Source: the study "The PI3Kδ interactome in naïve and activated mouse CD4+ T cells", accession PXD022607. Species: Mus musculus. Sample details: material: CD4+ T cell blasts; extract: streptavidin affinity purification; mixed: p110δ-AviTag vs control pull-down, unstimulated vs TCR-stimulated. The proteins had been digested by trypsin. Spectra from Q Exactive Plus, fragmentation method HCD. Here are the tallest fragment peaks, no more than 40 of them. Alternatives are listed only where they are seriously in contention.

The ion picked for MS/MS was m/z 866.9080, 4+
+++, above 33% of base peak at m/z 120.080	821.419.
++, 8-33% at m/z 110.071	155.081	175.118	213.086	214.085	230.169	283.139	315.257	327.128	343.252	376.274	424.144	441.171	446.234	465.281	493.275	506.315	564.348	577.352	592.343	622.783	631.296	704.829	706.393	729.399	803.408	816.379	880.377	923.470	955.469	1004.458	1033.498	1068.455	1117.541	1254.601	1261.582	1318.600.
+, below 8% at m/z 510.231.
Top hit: (tmt)-IYAEDPDNNFM(ox)PGAGPLVHLSTPSADM(ox)STR (0.90)
Modifications: a TMT 6/10/11-plex tag on the N-terminus, oxidation on M11 and oxidation on M27
Molecular formula: C146[13C]4H231N38[15N]O51S2
Mass error: -5.7 ppm
Cleavages seen: 13 of 29
Taxon: Mus musculus
Labelled peaks: y1 = 175.118, y4 = 510.231, y8 = 880.377, y10 = 1068.455, y12 = 1318.600, y19++ = 955.469, b1 = 343.252, b2 = 506.315, b3 = 577.352, b4 = 706.393, b5 = 821.419, b7 = 1033.498, b9 = 1261.582, y4-CH4SO = 446.234, y8-CH4SO = 816.379, y10-CH4SO = 1004.458, y11-CH4SO = 1117.541, y12-CH4SO = 1254.601, y19-CH4SO++ = 923.470, b5-H2O = 803.408, a1 = 315.257, internal PG = 155.081, internal DP = 213.086, internal PGAG = 283.139, internal PDN = 327.128, internal PDNN = 441.171, internal PGAGPL = 493.275, H immonium = 110.071, F immonium = 120.080, intact tag = 230.169